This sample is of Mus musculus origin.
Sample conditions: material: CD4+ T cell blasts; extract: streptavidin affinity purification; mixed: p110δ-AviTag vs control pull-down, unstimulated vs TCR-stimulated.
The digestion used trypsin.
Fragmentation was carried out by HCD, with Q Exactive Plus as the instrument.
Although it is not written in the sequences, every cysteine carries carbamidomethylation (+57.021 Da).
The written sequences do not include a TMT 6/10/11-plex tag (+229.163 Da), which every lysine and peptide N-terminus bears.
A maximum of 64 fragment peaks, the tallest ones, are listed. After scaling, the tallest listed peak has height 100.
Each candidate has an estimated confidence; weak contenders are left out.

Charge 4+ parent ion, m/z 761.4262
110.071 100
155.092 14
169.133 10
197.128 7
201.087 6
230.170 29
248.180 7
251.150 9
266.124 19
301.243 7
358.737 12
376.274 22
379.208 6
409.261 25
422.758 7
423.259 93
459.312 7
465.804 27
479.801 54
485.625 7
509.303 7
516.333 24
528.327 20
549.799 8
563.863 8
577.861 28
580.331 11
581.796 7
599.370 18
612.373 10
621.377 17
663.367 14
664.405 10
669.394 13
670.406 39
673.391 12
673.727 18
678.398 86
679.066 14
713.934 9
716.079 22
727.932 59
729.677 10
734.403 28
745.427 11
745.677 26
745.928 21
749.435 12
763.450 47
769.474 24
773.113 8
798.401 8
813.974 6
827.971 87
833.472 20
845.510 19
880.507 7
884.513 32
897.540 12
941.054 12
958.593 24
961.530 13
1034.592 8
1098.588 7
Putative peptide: KEEIPVSNVAELLHQVAM[Oxidation]GM[Oxidation]K
Confidence in the match: 0.99
Modifications: oxidation on M18 and oxidation on M20 | Monoisotopic mass: 3041.6862 Da | Share of listed intensity explained: 79% | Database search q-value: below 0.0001 | Protein match: Tyrosine-protein kinase ZAP-70 (Zap70, P43404) | Organism: Mus musculus | Measured neutral mass: 3041.676 Da | Residues the ladder does not order: K1-E2, A17-M18, G19-M20
Fragment annotation: 110.071 is immonium H, 169.133 is int. PV-CO, 197.128 is int. PV, 201.087 is int. AE, 230.170 is intact tag, 251.150 is int. LH, 266.124 is int. HQ, 358.737 is b_2^2, 376.274 is y_1, 379.208 is int. LHQ, 423.259 is b_3^2, 459.312 is y_2-CH4SO, 479.801 is b_4^2, 516.333 is y_3-CH4SO, 528.327 is b_5^2, 549.799 is y_8-CH4SO^2, 577.861 is b_6^2, 580.331 is y_3, 581.796 is y_8^2, 612.373 is b_7-H2O^2, 621.377 is b_7^2, 663.367 is y_4-CH4SO, 669.394 is b_8-H2O^2, 673.391 is b_14^3, 673.727 is b_14^3 iso1, 678.398 is b_8^2, 716.079 is b_15^3, 727.932 is b_9^2, 734.403 is y_5-CH4SO, 745.427 is precursor-CH4SO^4, 745.677 is precursor-CH4SO^4 iso1, 745.928 is precursor-CH4SO^4 iso2, 763.450 is b_10^2, 798.401 is y_5, 827.971 is b_11^2, 833.472 is y_6-CH4SO, 845.510 is b_3, 884.513 is b_12^2, 941.054 is b_13^2, 958.593 is b_4, 961.530 is y_7-CH4SO, 1098.588 is y_8-CH4SO